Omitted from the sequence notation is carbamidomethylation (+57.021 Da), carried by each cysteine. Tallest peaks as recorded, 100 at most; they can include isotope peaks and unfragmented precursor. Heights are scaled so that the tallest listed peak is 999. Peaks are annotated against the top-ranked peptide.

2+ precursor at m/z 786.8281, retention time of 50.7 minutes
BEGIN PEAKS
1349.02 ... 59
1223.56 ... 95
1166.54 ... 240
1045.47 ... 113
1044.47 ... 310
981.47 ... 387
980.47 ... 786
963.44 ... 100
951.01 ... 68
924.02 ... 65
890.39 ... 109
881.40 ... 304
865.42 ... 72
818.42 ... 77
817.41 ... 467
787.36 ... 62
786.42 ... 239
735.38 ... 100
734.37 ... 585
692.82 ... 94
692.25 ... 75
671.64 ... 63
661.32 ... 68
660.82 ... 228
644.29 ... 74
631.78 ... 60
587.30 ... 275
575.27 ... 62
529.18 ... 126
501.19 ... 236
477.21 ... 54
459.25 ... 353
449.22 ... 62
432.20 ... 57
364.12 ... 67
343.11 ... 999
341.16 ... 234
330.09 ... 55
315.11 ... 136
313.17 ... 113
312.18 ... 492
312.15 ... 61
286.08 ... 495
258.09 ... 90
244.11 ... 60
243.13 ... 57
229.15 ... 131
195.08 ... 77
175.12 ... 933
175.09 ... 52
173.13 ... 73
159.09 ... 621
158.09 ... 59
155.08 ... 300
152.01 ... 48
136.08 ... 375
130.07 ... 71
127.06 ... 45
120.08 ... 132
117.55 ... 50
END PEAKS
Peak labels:
343.11	b3
175.12	y1
980.47	y7-CH4SO
159.09	imm. W
734.37	y5
286.08	b2
312.18	y2
817.41	y6-CH4SO
981.47	y7-CH4SO isotope
136.08	imm. Y
459.25	y3
1044.47	y7
881.40	y6
155.08	int(PG)
587.30	y4
501.19	a4
341.16	int(PGW)
660.82	y10-CH4SO^2+
315.11	a3
120.08	imm. F
529.18	b4
1045.47	y7 isotope
735.38	y5 isotope
692.82	y10^2+
258.09	a2
818.42	y6-CH4SO isotope
692.25	b5
644.29	y9^2+
661.32	y10-CH4SO^2+ isotope
244.11	int(GW)
158.09	y1-NH3
Possible sequences:
1) [+27.9949]-CPGWYM[+15.9949]FQFHR (good, 90%)
Calculated monoisotopic mass: 1571.6438 Da | Bond coverage: 10 of 10 | From protein: DNA (cytosine-5)-methyltransferase 3-like (Dnmt3l, Q9CWR8) | Measured neutral mass: 1571.642 Da

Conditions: Taxon: Mus musculus. The sample: strain: embryonic stem cells; material: FLAG immunoprecipitate, gel band near 50 kDa; extract: anti-FLAG immunoprecipitation, in-gel trypsin/LysC digest. The proteins had been digested by trypsin. Run on Q Exactive.